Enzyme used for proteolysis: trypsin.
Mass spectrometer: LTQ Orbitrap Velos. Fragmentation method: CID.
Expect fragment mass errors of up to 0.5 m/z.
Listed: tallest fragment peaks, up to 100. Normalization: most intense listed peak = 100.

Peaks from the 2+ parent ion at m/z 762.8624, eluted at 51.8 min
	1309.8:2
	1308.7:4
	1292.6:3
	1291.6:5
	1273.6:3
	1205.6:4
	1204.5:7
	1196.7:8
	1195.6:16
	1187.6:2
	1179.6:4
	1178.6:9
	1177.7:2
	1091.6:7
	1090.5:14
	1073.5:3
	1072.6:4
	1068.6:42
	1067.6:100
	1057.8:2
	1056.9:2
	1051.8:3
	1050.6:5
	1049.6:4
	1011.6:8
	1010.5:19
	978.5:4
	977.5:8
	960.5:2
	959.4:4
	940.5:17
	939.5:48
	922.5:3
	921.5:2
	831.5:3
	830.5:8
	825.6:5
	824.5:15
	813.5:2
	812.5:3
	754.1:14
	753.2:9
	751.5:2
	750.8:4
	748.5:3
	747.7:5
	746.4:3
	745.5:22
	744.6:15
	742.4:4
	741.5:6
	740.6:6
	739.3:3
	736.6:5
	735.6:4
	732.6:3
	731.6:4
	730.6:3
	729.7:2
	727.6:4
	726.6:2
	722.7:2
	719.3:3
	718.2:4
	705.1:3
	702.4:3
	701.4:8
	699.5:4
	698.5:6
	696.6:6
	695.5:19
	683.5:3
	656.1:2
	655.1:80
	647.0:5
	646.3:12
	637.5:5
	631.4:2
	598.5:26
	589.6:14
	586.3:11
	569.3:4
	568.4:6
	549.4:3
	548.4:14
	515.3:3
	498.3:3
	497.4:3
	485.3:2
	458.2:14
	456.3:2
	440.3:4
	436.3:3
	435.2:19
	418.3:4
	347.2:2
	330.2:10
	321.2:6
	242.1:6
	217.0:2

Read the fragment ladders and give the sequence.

Precursor: m/z 762.8624; charge: 2+; neutral mass: 1523.710 Da.

y ions: C-terminus first, starting mass water plus a proton (19.018):
y ion 321.2: +302.2 = an open gap
y ion 435.2: +114.0 = N
y ion 548.4: +113.2 = L/I
y ion 695.5: +147.1 = F
y ion 824.5: +129.0 = E
y ion 939.5: +115.0 = D
y ion 1010.5: +71.0 = A
y ion 1067.6: +57.1 = G
y ion 1195.6: +128.0 = K/Q
y ion 1308.7: +113.1 = L/I
Remaining mass between the last y ion and MH+: 216.0 = maybe C + L/I, or D + T, or E + S; order not shown

The b ions, taken from the N-terminus, build up from a proton (1.007):
b2 217.0: +216.0 = maybe C + L/I, or D + T, or E + S; order not shown
b3 330.2: +113.2 = L/I
b4 458.2: +128.0 = K/Q
b5 515.3: +57.1 = G
b6 586.3: +71.0 = A
b7 701.4: +115.1 = D
b8 830.5: +129.1 = E
b9 977.5: +147.0 = F
b10 1090.5: +113.0 = L/I
b11 1204.5: +114.0 = N
From the last b ion to the whole peptide (MH+ - H2O): 302.2 = an open gap

Partial sequence: {216.0}L(K/Q)GADEFLN{302.2}. L is written for L/I.

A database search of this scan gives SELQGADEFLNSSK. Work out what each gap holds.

216.0: SE, 216.075 by calculation
302.2: SSK, 302.159 by calculation
Total: 1523.710 Da calculated, 1523.710 Da from the precursor.

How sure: 99%
Peak identities: 217.0: b_2, 321.2: y_3, 330.2: b_3, 418.3: y_4-NH3, 435.2: y_4, 436.3: y_4 iso1, 440.3: b_4-H2O, 458.2: b_4, 497.4: b_5-H2O, 515.3: b_5, 548.4: y_5, 549.4: y_5 iso1, 568.4: b_6-H2O, 586.3: b_6, 598.5: y_11++, 655.1: y_12++, 695.5: y_6, 696.6: y_6 iso1, 701.4: b_7, 702.4: b_7 iso1, 754.1: precursor-H2O++, 812.5: b_8-H2O, 824.5: y_7, 825.6: y_7 iso1, 830.5: b_8, 831.5: b_8 iso1, 921.5: y_8-H2O, 939.5: y_8, 940.5: y_8 iso1, 959.4: b_9-H2O, 977.5: b_9, 978.5: b_9 iso1, 1010.5: y_9, 1011.6: y_9 iso1, 1049.6: y_10-H2O, 1067.6: y_10, 1068.6: y_10 iso1, 1072.6: b_10-H2O, 1090.5: b_10, 1091.6: b_10 iso1, 1177.7: y_11-H2O, 1178.6: y_11-NH3, 1179.6: y_11-NH3 iso1, 1187.6: b_11-NH3, 1195.6: y_11, 1196.7: y_11 iso1, 1204.5: b_11, 1205.6: b_11 iso1, 1273.6: b_12-H2O, 1308.7: y_12, 1309.8: y_12 iso1